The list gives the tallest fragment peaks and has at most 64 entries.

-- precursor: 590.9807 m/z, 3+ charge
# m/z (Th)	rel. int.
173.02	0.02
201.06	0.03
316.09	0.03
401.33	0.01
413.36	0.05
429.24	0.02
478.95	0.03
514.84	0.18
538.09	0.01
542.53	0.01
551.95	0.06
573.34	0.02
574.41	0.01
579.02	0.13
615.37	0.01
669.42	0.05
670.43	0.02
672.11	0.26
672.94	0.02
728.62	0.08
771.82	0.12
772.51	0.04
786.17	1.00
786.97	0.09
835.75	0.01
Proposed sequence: TVDLWEAMRPNLVAR
Probability correct: 99%
Alternative assignments: n/a
Molecular formula: C78H127N23O22S | Theoretical neutral mass: 1769.9247 Da | Precursor error: -2.5 ppm | Explained intensity: 76% | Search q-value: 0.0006 | Measured neutral mass: 1769.920 Da
Interpreted peaks:
201.06	b2
316.09	b3
413.36	y7^2
429.24	b4
478.95	y8^2
551.95	b9^2
579.02	y10^2
615.37	b5
669.42	y6
670.43	y6 isotope
672.11	y11^2
728.62	y12^2
786.17	y13^2

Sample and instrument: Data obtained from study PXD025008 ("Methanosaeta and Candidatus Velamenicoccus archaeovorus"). The sample: run type: fraction series; organism: Methanosaeta and Candidatus Velamenicoccus archaeovorus (enrichment culture); material: cells; medium: methanogenic medium with limonene as carbon source; fraction: gel slice 10. Proteolysis was carried out with trypsin. For these measurements the instrument was LTQ Orbitrap Velos and fragmentation was done by CID. Fragment masses are of low resolution, good to about 0.5 m/z.